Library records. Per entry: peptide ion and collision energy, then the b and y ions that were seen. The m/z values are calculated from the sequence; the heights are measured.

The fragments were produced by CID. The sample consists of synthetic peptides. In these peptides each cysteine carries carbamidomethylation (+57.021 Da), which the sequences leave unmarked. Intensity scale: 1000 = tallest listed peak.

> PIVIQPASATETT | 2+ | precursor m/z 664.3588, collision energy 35
211.144 31 b(2)+, 221.113 62 y(2)+, 310.213 94 b(3)+, 350.156 16 y(3)+
423.297 125 b(4)+, 451.203 62 y(4)+, 522.241 188 y(5)+, 551.355 1000 b(5)+
609.273 172 y(6)+, 648.408 62 b(6)+, 719.445 234 b(7)+, 777.362 984 y(8)+
806.477 344 b(8)+, 877.514 156 b(9)+, 905.421 141 y(9)+, 978.562 94 b(10)+
1018.505 47 y(10)+, 1107.604 281 b(11)+, 1208.652 31 b(12)+

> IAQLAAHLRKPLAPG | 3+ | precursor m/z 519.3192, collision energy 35
173.092 60 y(2)+, 185.128 90 b(2)+, 313.187 110 b(3)+, 426.271 50 b(4)+
454.266 20 y(5)+, 487.798 20 b(9)++, 494.806 110 y(9)++, 497.308 50 b(5)+
530.325 90 y(10)++, 565.843 360 y(11)++, 568.345 10 b(6)+, 582.361 10 y(6)+
600.372 50 b(11)++, 622.385 530 y(12)++, 656.914 20 b(12)++, 686.415 1000 y(13)++
692.433 520 b(13)++, 705.404 20 b(7)+, 721.933 840 y(14)++

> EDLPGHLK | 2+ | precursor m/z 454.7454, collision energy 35
147.113 160 y(1)+, 245.077 200 b(2)+, 260.197 830 y(2)+, 276.169 350 y(5)++
332.711 340 y(6)++, 358.161 140 b(3)+, 390.224 40 y(7)++, 397.256 860 y(3)+
551.330 1000 y(5)+, 649.294 670 b(6)+, 664.414 180 y(6)+, 762.378 300 b(7)+
779.441 20 y(7)+

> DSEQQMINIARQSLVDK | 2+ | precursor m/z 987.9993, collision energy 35
332.109 10 b(3)+, 361.208 70 y(3)+, 460.167 40 b(4)+, 474.292 50 y(4)+
515.306 10 y(9)++, 561.324 60 y(5)+, 572.328 20 y(10)++, 588.226 50 b(5)+
628.870 10 y(11)++, 643.812 50 b(11)++, 689.383 40 y(6)+, 694.390 30 y(12)++
707.841 20 b(12)++, 719.266 90 b(6)+, 751.357 70 b(13)++, 758.419 50 y(13)++
807.899 40 b(14)++, 822.448 170 y(14)++, 832.351 80 b(7)+, 845.484 130 y(7)+
857.433 70 b(15)++, 886.970 50 y(15)++, 914.947 20 b(16)++, 916.521 200 y(8)+
930.486 1000 y(16)++, 946.393 40 b(8)+, 1029.605 90 y(9)+, 1059.478 80 b(9)+
1130.515 30 b(10)+, 1143.648 250 y(10)+, 1256.732 130 y(11)+, 1286.616 130 b(11)+
1387.773 100 y(12)+, 1414.674 90 b(12)+, 1501.706 70 b(13)+, 1515.831 30 y(13)+
1614.790 180 b(14)+, 1713.859 230 b(15)+, 1828.886 110 b(16)+

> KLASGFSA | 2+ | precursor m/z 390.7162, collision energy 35
177.087 528 y(2)+, 200.631 56 b(4)++, 242.186 111 b(2)+, 313.223 389 b(3)+
324.155 111 y(3)+, 346.192 361 b(7)++, 400.255 111 b(4)+, 457.277 83 b(5)+
468.209 306 y(5)+, 539.246 167 y(6)+, 604.345 1000 b(6)+, 691.377 944 b(7)+

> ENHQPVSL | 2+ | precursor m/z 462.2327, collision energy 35
132.102 30 y(1)+, 219.134 990 y(2)+, 318.202 10 y(3)+, 353.169 100 b(6)++
381.152 30 b(3)+, 396.685 250 b(7)++, 397.711 110 y(7)++, 415.255 110 y(4)+
509.210 120 b(4)+, 543.314 20 y(5)+, 606.263 10 b(5)+, 680.373 20 y(6)+
705.331 1000 b(6)+, 792.363 170 b(7)+